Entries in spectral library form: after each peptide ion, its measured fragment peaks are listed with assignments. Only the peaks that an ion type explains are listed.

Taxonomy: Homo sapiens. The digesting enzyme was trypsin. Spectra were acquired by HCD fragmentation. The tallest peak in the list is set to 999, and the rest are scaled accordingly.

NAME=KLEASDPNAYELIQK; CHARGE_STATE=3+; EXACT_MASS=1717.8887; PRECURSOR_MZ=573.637
m/z  Rel. Int.  Annotation
101.072  151  imm Q
102.056  179  imm E
129.102  944  y1-H2O
130.087  326  y1-NH3
136.076  999  imm Y
147.113  501  y1
257.162  256  y2-H2O
258.144  474  y2-NH3
275.172  336  y2
371.233  147  b3
388.257  217  y3
406.197  178  YEL internal
501.341  288  y4
630.384  359  y5
644.326  911  b6
793.449  267  y6
855.422  170  b8
Reliability: 99%